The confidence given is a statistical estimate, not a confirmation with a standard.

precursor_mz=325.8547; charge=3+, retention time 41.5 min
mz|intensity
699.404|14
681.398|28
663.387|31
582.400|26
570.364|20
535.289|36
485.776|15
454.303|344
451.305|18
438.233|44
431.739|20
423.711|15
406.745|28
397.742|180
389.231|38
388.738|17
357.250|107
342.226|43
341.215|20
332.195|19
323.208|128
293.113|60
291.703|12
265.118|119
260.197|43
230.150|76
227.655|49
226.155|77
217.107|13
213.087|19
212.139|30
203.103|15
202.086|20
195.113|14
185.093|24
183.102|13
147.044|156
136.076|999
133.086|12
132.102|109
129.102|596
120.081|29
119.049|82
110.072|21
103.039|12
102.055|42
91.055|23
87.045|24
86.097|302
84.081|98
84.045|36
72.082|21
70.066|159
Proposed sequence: YETKPPKL
Certainty: almost certain
Elemental formula: C46H74N10O13
Calculated monoisotopic mass: 974.5437 Da
Precursor mass error: -1.4 ppm
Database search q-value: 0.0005
Species: Homo sapiens
Observed mass: 974.542 Da
Explained peaks:
m/z 70.066: Imm-P
m/z 84.045: Imm-E-H2O
m/z 84.081: Imm-K-NH3
m/z 86.097: Imm-L/I
m/z 102.055: Imm-E
m/z 132.102: y1
m/z 136.076: Imm-Y
m/z 195.113: internal PP
m/z 212.139: internal TK-H2O
m/z 226.155: internal KP
m/z 227.655: y4++
m/z 230.150: internal TK
m/z 260.197: y2
m/z 265.118: a2
m/z 291.703: y5++
m/z 293.113: b2
m/z 323.208: internal KPP
m/z 342.226: y6++
m/z 357.250: y3
m/z 397.742: y7-H2O++
m/z 406.745: y7++
m/z 451.305: internal KPPK
m/z 454.303: y4
m/z 582.400: y5

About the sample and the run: Biological source: Homo sapiens. Conditions of this sample: strain: HMy2.C1R transfected with HLA-B*40:02; material: B lymphoblastoid cells; extract: HLA class I-bound peptides (W6/32 immunoaffinity, acid elution). No digest: the peptides were measured without adding a protease. Instrument: Q Exactive (fragmentation by HCD).